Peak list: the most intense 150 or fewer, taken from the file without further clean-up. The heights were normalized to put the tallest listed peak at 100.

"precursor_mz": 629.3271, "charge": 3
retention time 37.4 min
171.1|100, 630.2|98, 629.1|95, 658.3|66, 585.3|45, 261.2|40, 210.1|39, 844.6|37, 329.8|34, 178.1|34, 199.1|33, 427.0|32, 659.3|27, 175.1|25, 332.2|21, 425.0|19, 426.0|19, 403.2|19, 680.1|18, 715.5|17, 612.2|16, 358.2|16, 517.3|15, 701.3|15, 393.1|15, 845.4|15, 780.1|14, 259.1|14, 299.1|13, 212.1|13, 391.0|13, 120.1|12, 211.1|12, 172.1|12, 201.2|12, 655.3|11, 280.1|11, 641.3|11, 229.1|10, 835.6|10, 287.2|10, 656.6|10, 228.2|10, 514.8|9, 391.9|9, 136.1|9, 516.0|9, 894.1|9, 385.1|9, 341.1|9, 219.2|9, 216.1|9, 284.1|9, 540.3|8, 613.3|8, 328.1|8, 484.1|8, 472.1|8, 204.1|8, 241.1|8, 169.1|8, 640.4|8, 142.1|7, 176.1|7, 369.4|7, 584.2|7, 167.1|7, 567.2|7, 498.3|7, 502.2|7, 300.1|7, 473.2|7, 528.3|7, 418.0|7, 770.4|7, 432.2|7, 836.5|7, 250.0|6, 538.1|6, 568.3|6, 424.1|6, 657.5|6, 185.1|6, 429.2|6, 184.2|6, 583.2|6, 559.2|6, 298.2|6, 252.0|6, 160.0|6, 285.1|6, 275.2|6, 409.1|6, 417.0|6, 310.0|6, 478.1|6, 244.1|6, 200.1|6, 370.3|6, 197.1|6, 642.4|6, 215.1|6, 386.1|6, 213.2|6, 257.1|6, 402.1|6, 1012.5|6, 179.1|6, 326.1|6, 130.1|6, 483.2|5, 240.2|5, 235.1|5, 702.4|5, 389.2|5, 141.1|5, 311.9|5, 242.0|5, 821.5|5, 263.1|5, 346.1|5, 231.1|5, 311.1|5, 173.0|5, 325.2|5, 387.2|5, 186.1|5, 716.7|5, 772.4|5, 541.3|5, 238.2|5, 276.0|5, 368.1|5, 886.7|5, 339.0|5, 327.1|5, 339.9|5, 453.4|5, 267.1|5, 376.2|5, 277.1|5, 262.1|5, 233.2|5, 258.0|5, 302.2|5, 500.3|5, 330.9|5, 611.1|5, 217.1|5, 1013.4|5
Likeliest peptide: VVEEAPS[Formyl]IFLDPETRR
Posterior probability: 85%
Lower-ranked matches: -
Modified residues: formylation on S7
Molecular formula: C83H132N22O28
Precursor error: +0.7 ppm
Bond coverage: 9 of 15
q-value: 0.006
Protein match: Propionyl-CoA carboxylase alpha chain, mitochondrial (Pcca, P14882)
Position in protein: 308-323
Species: Rattus norvegicus
Neutral mass: 1884.959 Da
Fragment annotation:
imm F	120.1
a2	171.1
y1	175.1
b2	199.1
b3	328.1
y5++	329.8
b8++	427.0
y3	432.2
y8++	517.3
b5	528.3
y5-NH3	641.3
y5-NH3 isotope	642.4
y5	658.3
y5 isotope	659.3
y11++	680.1
y12++	715.5
y13++	780.1
y14++	844.6
y15++	894.1

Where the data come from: Species of origin: Rattus norvegicus. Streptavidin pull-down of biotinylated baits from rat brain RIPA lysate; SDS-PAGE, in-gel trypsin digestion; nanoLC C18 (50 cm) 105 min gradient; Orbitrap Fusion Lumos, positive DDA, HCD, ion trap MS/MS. Sample details: strain: Sprague-Dawley; material: brain lysate pull-down; extract: streptavidin pull-down, in-gel tryptic digest. Digestion was done with trypsin. The instrument was Orbitrap Fusion Lumos, and the fragmentation method was HCD. Expect fragment mass errors of up to 0.5 m/z.